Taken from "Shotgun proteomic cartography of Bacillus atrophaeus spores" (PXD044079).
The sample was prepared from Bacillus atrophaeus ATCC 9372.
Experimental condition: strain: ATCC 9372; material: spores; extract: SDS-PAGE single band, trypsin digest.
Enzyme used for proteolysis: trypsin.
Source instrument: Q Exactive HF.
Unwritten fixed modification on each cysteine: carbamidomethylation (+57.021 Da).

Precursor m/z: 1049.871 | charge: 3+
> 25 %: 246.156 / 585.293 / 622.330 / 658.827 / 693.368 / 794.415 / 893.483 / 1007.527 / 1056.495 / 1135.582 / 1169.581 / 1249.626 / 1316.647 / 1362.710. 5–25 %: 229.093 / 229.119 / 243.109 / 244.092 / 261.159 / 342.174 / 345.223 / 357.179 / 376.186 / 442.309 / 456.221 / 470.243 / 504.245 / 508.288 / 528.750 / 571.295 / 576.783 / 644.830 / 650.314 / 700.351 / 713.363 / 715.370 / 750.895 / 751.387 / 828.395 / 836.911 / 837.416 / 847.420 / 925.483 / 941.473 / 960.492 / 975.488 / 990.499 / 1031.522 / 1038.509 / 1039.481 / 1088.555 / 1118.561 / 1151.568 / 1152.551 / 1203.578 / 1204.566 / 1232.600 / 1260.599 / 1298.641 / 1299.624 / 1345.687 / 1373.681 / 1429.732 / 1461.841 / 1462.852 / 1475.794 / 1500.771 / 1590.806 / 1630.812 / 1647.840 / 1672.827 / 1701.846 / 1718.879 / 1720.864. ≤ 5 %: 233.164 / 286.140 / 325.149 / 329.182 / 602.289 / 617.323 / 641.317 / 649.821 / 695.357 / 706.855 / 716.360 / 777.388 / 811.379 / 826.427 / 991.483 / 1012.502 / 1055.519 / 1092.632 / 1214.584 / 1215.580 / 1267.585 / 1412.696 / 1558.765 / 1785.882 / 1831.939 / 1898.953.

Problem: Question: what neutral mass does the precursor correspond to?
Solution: Take the m/z, subtract 1.00728, multiply what remains by 3, and you get 3146.591 Da.

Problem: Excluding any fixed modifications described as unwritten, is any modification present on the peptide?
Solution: No.

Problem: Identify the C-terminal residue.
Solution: Arginine (R).

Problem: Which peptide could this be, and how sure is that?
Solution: NNLQKDDIDLFLAGDLLNQNVTANYVAR - 0.99

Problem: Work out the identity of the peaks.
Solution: 229.093 b2, 229.119 internal-DI, 233.164 internal-LF-CO, 243.109 internal-NQ, 244.092 internal-AGD, 246.156 y2, 261.159 internal-LF, 286.140 internal-GDL, 325.149 b3-NH3, 342.174 b3, 345.223 y3, 357.179 b6++, 376.186 internal-DLF, 456.221 internal-NQNV, 508.288 y4, 528.750 b9++, 576.783 b10-NH3++, 585.293 b10++, 622.330 y5, 649.821 b11-H2O++, 650.314 b11-NH3++, 658.827 b11++, 693.368 y6, 706.855 b12-NH3++, 713.363 b6, 715.370 b12++, 750.895 b13++, 777.388 y7-NH3, 794.415 y7, 836.911 b15++, 837.416 b15++ isotope, 893.483 y8, 941.473 b8, 990.499 y9-NH3, 1007.527 y9, 1056.495 b9, 1118.561 y10-NH3, 1135.582 y10, 1151.568 b10-H2O, 1152.551 b10-NH3, 1169.581 b10, 1232.600 y11-NH3, 1249.626 y11, 1298.641 b11-H2O, 1299.624 b11-NH3, 1316.647 b11, 1345.687 y12-NH3, 1362.710 y12, 1412.696 b12-NH3, 1429.732 b12, 1475.794 y13, 1500.771 b13, 1590.806 y14, 1630.812 y15-NH3, 1647.840 y15, 1672.827 b15, 1701.846 y16-NH3, 1718.879 y16, 1785.882 b16

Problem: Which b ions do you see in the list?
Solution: b2, b3, b6, b8, b9, b10, b11, b12, b13, b15 and b16.